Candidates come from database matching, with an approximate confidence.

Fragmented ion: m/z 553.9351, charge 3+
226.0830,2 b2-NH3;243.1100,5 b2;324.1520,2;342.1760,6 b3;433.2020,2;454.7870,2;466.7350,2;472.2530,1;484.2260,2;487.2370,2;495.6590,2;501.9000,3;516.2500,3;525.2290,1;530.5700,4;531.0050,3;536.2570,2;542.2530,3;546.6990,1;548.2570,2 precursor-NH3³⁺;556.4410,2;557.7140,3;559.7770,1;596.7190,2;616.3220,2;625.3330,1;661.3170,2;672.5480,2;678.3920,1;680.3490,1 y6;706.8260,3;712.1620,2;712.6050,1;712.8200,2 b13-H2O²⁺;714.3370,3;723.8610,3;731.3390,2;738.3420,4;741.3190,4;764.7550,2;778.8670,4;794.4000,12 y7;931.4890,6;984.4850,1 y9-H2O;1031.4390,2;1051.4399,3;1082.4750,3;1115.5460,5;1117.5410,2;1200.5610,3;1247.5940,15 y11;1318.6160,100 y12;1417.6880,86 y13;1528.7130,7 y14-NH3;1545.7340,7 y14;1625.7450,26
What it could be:
1. NQVAMNAHNTVFDAK | 90%
Chemical formula: C70H110N22O23S; Calculated monoisotopic mass: 1658.7835 Da; Error: -0.0 ppm; Explained intensity: 66%; Bonds covered: 6 of 14; Measured neutral mass: 1658.783 Da

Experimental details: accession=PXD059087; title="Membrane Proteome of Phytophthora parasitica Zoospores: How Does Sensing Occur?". Species sampled: Phytophthora nicotianae. The study asks which membrane proteins of Phytophthora parasitica zoospores could mediate environmental sensing, and whether they are polarized between flagella and cell body. Flagella and cell bodies were separated by vortexing, enriched for membrane proteins, gel-fractionated into bands and analysed by label-free LC-MS/MS in four biological replicates per fraction. Recorded for this sample: material: zoospore cell body membrane fraction; time: zoospore stage; medium: V8 liquid medium, then 2% water agar for 7 days, zoospores released in water; extract: membrane-enriched (Mem-PER), SDS-PAGE gel band in-gel tryptic digest. Peptides were produced with trypsin as the protease. MS instrument: timsTOF Pro.